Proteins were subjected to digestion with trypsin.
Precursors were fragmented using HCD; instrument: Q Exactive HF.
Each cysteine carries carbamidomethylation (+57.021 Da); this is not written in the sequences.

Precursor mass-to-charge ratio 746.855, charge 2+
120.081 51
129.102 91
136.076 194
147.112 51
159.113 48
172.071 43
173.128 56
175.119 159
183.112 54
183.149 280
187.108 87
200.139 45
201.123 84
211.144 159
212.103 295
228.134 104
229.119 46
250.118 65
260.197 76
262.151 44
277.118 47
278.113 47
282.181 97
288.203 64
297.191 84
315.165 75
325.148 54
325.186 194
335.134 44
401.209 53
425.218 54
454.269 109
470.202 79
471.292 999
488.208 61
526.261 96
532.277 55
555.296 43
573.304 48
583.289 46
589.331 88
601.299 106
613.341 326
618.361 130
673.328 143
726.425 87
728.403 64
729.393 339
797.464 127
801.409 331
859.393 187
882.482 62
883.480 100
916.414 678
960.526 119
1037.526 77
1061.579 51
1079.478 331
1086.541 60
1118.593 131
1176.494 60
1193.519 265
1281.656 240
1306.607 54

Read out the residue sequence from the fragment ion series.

A neutral mass of 1491.695 Da follows from the precursor at m/z 746.855 with charge 2+.

The y ions, taken from the C-terminus, build up from water plus a proton (19.018):
y1 175.119: +156.101 = R
y2 262.151: +87.032 = S
y3 425.218: +163.067 = Y
y4 526.261: +101.043 = T
y5 673.328: +147.067 = F
y? 859.393: +186.065 = a gap consistent with W, or A + D, or E + G
y? 916.414: +57.021 = G
y? 1079.478: +163.064 = Y
y? 1193.519: +114.041 = N
y? 1306.607: +113.088 = L/I
Difference between MH+ and the last y ion: 186.10 = a gap consistent with W, or S + V

Sequence with mass gaps: [186.10]LNYG[186.065]FTYSR. Each L may be isoleucine.

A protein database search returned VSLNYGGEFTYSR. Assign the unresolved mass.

Gap 186.10 -> VS (186.100)
Gap 186.065 -> GE (186.064)
Total: 1491.699 Da calculated, 1491.695 Da from the precursor.

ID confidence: 99%
Ion assignments:
916.414  y8
1079.478  y9
1193.519  y10
136.076  Imm-Y
859.393  y7
175.119  y1
673.328  y5
282.181  b3-H2O
526.261  y4
187.108  b2
315.165  internal SLN
1176.494  y10-NH3
425.218  y3
1306.607  y11
120.081  Imm-F
159.113  a2
278.113  internal YGG
262.151  y2
335.134  internal NYG